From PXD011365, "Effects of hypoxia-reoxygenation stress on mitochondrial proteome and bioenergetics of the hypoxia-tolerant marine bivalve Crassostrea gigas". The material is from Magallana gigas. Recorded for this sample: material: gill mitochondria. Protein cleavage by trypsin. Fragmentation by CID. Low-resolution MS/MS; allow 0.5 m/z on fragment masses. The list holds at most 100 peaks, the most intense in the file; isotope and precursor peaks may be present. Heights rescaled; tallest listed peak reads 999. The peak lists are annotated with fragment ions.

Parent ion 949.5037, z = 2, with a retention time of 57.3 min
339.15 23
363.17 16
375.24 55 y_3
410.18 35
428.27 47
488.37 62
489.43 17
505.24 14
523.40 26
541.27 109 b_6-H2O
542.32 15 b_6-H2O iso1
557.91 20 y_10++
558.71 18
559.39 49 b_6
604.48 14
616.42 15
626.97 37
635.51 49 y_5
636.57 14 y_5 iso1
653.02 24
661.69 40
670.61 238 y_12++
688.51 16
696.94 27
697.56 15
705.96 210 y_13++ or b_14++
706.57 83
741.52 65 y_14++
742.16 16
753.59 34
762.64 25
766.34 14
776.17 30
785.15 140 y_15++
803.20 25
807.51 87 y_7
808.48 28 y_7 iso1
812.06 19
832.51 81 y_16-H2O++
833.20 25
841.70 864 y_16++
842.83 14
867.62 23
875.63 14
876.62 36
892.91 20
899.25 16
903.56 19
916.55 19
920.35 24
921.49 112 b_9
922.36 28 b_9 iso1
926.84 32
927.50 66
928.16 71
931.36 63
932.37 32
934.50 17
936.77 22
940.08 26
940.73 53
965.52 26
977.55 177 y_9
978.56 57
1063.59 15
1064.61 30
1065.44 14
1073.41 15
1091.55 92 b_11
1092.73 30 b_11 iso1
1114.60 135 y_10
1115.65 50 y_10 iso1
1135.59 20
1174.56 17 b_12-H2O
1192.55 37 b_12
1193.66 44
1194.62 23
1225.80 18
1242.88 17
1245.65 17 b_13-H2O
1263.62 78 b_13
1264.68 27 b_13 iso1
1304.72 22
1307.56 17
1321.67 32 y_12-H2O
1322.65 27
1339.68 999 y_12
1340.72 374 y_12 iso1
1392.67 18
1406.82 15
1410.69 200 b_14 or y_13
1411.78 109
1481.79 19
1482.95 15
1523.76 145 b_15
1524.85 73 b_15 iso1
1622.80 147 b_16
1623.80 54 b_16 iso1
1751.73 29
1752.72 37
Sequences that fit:
#1 TDLSAAPQHGITAFIVEK (confidence 99%)
Modified residues: none
Chemical formula: C85H136N22O27
Theoretical neutral mass: 1896.9945 Da
Error: -0.9 ppm
Explained intensity: 72%
Bonds covered: 11 of 17
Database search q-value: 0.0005
Measured neutral mass: 1896.993 Da
Residues the ladder does not order: T1-D2, P7-Q8, G10-I11, F14-I15, E17-K18